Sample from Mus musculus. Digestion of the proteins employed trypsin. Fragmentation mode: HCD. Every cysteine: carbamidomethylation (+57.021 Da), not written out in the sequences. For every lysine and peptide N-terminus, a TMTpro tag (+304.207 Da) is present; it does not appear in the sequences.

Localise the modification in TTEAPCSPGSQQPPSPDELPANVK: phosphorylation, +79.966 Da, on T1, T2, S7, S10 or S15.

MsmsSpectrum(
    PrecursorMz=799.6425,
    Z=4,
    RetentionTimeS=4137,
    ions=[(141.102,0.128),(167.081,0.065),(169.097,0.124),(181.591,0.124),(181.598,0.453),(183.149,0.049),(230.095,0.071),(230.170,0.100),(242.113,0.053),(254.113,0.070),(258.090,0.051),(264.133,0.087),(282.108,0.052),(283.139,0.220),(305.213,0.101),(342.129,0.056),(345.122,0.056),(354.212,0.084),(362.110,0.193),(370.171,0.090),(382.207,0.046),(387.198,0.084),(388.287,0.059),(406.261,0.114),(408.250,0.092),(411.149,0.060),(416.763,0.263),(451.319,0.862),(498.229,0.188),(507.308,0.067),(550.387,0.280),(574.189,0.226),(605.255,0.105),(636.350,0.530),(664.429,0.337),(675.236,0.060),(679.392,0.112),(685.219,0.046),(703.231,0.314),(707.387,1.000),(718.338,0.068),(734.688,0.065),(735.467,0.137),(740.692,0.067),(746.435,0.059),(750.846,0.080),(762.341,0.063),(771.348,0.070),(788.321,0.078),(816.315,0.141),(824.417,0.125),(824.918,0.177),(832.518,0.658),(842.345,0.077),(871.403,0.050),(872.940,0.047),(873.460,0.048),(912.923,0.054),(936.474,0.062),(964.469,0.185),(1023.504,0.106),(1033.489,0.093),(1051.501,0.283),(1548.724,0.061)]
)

Evidence: y12++ at 824.417 and b12 at 1548.724. Fits S15. Does not fit S10. It is S15, and not S7, that fits y12++ at 824.417, b7 at 1051.501 and b12 at 1548.724. b3 at 636.350, b4 at 707.387 and b7 at 1051.501 can be explained by S15 but not by T2. With the modification at S15, the peptide reads TTEAPCSPGSQQPPS[Phospho]PDELPANVK.

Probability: 98%
Marked peaks: y1 (451.319); y2 (550.387); y3 (664.429); y4 (735.467); y5 (832.518); y5++ (416.763); y12++ (824.417); b1 (406.261); b2 (507.308); b3 (636.350); b4 (707.387); b6 (964.469); b7 (1051.501); b12 (1548.724); y5-NH3++ (408.250); b7-H2O (1033.489); a4 (679.392); a6 (936.474); a7 (1023.504); int AP-CO (141.102); int AP (169.097); int PC-CO (230.095); int SPG (242.113); int PC (258.090); int PAN (283.139); int PDE (342.129); int PCS (345.122); int PPS[Phospho] (362.110); int PGSQ (370.171); int PANV (382.207); int PGSQQ (498.229); int PPS[Phospho]PD (574.189); int PPS[Phospho]PDE (703.231); cleaved tag (305.213); y12++ 13C (824.918)